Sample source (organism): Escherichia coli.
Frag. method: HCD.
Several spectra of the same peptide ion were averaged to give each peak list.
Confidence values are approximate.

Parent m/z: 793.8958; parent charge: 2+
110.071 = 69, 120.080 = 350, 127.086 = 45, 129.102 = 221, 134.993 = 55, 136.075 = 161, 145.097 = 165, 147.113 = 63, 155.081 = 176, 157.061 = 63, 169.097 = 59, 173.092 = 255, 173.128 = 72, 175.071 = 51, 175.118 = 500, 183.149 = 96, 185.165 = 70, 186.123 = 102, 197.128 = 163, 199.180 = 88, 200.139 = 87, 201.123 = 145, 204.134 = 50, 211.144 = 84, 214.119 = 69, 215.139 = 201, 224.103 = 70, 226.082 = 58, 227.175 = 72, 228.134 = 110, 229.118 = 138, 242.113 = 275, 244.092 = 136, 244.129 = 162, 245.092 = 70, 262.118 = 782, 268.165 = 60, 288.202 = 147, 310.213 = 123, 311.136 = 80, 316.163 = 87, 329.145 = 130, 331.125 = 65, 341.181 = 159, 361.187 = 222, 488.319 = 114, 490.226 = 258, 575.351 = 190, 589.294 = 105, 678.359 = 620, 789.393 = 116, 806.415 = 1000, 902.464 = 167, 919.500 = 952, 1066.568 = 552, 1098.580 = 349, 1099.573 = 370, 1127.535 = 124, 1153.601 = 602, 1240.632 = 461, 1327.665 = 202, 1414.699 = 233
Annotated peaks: {"y1+": 175.118, "y2+": 288.202, "y4+": 488.319, "y5+": 575.351, "y6+": 678.359, "y7+": 806.415, "y8+": 919.500, "y9+": 1066.568, "y10+": 1153.601, "y11+": 1240.632, "y12+": 1327.665, "y13+": 1414.699, "b2+": 173.092, "y7-NH3+": 789.393, "b2-H2O+": 155.081, "b3-H2O+": 242.113, "b4-H2O+": 329.145, "a2+": 145.097, "int(SS-H2O)": 157.061, "int(SI-CO)": 173.128, "int(SS)": 175.071, "int(II-CO)": 199.180, "int(SI)": 201.123, "int(II)": 227.175, "immonium F": 120.080}
Rank 1: ATSSSSFLQCSSIIR
How sure: 0.99
Calculated monoisotopic mass: 1585.7770 Da
Share of listed intensity explained: 59%
Bonds covered: 12 of 14
Protein match: Oxygen-insensitive NADPH nitroreductase (nfsA, P17117)
Residues whose order the peaks leave open: A1-T2, S12-I13